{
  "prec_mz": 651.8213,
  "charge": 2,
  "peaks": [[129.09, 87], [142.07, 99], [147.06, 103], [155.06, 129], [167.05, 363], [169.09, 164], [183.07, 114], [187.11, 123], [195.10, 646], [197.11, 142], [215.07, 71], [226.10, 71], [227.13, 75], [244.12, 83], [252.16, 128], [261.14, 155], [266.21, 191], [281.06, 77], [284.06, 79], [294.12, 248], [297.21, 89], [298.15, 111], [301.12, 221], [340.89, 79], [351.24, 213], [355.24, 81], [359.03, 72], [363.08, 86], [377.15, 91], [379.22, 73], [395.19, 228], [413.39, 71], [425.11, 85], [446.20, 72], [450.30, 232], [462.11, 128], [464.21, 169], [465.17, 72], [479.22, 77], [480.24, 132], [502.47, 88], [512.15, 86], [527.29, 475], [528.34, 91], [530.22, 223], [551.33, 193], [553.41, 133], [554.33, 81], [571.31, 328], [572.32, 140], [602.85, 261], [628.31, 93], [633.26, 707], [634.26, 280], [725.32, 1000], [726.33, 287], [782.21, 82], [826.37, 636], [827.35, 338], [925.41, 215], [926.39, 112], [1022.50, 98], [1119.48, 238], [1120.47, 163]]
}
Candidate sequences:
- LS[Phospho]PVTPTPEGPK (0.99)
Chemical formula: C55H92N13O21P
Monoisotopic mass: 1301.6268 Da
Error: +0.9 ppm
Taxon: Mus musculus
Stretches of unproven order: L1-S2, P8-E9
Fragment matches:
129.09	y1-H2O
147.06	y1
183.07	b2-H3PO4
226.10	y2-H2O
227.13	y2-NH3
244.12	y2
281.06	b2
284.06	y3-NH3
301.12	y3
363.08	y7^2
379.22	b4-H3PO4
480.24	b5-H3PO4
527.29	y5
528.34	y5 M+1
602.85	precursor-H3PO4^2
628.31	y6
725.32	y7
726.33	y7 M+1
826.37	y8
827.35	y8 M+1
925.41	y9
926.39	y9 M+1
1022.50	y10

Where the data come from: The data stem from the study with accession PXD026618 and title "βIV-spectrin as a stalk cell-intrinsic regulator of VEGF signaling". Sample origin: Mus musculus. Conditions of this sample: material: endothelial cells; extract: phosphopeptide enrichment, Fe-NTA. The spectra were recorded on Orbitrap Fusion Lumos. Fragments were measured at unit resolution, so match them within 0.5 m/z.